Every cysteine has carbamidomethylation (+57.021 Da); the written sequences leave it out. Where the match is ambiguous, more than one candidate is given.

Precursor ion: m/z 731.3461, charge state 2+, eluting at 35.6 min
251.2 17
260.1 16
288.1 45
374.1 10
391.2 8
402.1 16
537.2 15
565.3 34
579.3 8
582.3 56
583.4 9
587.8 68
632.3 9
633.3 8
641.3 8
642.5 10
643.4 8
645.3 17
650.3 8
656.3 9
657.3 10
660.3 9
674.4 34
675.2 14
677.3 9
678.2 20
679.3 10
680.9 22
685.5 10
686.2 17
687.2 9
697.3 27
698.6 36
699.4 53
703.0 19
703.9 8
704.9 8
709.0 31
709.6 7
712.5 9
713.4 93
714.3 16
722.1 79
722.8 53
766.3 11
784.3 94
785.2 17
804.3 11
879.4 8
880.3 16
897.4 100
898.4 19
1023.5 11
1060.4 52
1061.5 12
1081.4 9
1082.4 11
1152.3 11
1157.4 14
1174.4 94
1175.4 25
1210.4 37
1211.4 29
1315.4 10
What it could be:
1. TWNYISDFCKK: confident, 99%
PTMs: only the fixed ones
Precursor mass error: +1.2 ppm
Bonds covered: 8 of 10
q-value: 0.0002
Annotated peaks: y7 (897.4), y6 (784.3), y9 (1174.4), p-H2O(2+) (722.1), y9(2+) (587.8), y4 (582.3), y8 (1060.4), b2 (288.1), b4 (565.3), y5 (697.3), y9 M+1 (1175.4), y10(2+) (680.9), b5 (678.2), y7 M+1 (898.4), y6 M+1 (785.2), a2 (260.1), b7 (880.3), b3 (402.1), a4 (537.2), y8 M+1 (1061.5), y6-H2O (766.3), a3 (374.1), b10 (1315.4), y4 M+1 (583.4), b5-H2O (660.3), y7-H2O (879.4), a5 (650.3)

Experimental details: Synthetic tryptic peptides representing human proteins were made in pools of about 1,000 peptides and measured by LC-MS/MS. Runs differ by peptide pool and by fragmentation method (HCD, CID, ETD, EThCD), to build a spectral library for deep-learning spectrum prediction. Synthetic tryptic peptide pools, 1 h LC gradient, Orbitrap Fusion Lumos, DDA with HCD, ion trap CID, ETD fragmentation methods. Experimental condition: run type: standard; material: synthetic tryptic peptide pool. Fragmentation was done with CID. Low-resolution MS/MS; allow 0.5 m/z on fragment masses. These are synthetic peptides, not a digest.